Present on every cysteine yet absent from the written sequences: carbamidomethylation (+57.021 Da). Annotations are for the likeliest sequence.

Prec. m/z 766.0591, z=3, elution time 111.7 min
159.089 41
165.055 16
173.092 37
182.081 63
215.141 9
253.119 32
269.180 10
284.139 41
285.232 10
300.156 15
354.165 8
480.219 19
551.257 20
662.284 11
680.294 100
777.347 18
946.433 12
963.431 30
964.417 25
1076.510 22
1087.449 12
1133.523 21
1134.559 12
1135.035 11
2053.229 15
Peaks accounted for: 182.081 y1; 253.119 y2; 354.165 y3; 480.219 b5; 551.257 b6; 680.294 b7; 777.347 b8; 963.431 b9; 1076.510 b10; 1133.523 b11; 662.284 b7-H2O; 173.092 a2; 215.141 internal-IT; 284.139 internal-PW; 300.156 internal-ALD; 159.089 imm W
Sequence: EAHAAAEPWLGVNALDALITAY (probable, 90%)
Modifications: none | Monoisotopic mass: 2295.1535 Da | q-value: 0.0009

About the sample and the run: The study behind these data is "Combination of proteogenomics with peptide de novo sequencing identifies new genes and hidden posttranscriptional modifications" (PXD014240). The sample material stems from Sordaria macrospora. Experimental condition: strain: R19027 (wild type); genotype: wild type; genome: PRJNA391581; material: mycelium; time: 7 days; medium: BMM liquid medium; method: trypsin digestion, pH 8. Protein cleavage by trypsin.